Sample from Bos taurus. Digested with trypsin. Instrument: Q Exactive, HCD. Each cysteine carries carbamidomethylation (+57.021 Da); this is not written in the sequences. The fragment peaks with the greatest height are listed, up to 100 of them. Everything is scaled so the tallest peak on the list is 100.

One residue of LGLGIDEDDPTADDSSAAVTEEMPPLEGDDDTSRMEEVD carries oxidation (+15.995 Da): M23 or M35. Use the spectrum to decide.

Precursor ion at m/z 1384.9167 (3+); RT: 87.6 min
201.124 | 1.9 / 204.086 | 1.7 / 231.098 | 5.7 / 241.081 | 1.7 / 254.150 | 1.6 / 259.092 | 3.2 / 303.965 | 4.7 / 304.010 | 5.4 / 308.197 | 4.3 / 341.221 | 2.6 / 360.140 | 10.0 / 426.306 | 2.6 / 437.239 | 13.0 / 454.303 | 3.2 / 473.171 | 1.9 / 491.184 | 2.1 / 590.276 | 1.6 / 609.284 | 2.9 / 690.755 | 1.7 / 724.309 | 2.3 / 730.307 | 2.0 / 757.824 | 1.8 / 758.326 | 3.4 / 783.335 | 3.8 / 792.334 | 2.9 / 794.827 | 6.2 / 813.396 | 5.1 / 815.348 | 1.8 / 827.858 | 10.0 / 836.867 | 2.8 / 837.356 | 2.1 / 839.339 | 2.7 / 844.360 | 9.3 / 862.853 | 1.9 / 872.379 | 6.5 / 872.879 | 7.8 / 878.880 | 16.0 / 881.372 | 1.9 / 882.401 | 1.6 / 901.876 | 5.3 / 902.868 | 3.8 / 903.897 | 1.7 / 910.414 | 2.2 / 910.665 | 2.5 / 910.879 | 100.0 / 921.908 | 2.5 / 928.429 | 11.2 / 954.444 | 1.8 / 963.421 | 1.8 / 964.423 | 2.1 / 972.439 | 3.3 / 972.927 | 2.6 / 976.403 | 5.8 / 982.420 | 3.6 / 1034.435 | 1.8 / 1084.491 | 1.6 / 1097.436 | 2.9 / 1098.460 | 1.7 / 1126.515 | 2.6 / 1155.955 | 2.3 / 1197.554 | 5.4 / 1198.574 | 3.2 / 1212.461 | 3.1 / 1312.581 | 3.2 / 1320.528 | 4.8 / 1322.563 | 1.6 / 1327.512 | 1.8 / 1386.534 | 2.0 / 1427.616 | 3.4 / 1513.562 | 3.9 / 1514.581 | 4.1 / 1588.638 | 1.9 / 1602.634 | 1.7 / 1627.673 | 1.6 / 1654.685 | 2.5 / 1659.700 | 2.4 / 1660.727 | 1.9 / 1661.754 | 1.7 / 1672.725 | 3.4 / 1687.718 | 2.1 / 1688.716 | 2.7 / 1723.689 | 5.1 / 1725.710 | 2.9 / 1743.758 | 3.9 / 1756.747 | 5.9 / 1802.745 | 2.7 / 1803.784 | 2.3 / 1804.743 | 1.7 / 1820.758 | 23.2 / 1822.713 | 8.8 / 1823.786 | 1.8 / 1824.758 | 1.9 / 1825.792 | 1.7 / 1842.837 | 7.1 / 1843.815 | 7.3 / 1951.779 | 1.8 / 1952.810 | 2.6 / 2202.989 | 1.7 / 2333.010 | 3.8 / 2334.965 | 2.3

The position is M35, as in LGLGIDEDDPTADDSSAAVTEEMPPLEGDDDTSRM(ox)EEVD. Judged by y(16)²⁺ at 910.879, y(15) at 1723.689 and y(16) at 1820.758, the fit is to M35 and not to M23.

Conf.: secure
Ions assigned:
internal VT: 201.12
internal TE: 231.10
internal EE-H2O: 241.08
internal EE: 259.09
internal PPL: 308.20
b(4): 341.22
internal TEE: 360.14
a(5): 426.31
internal PPLE: 437.24
b(5): 454.30
internal TEEM: 491.18
b(8): 813.40
y(16)-CH4SO²⁺: 878.88
y(7): 881.37
y(16)-H2O²⁺: 901.88
b(9)-H2O: 910.41
y(16)²⁺: 910.88
b(9): 928.43
y(8)-H2O: 964.42
y(17)²⁺: 976.40
y(8): 982.42
y(9): 1097.44
b(11): 1126.52
y(20)²⁺: 1155.96
b(12): 1197.55
y(10): 1212.46
b(13): 1312.58
y(12)-CH4SO: 1320.53
y(11): 1327.51
b(14): 1427.62
y(13): 1513.56
b(17)-H2O: 1654.69
y(15)-CH4SO: 1659.70
b(17): 1672.73
y(15): 1723.69
b(18): 1743.76
y(16)-CH4SO: 1756.75
y(16)-H2O: 1802.75
y(16): 1820.76
b(19): 1842.84
y(17): 1951.78
b(23): 2333.01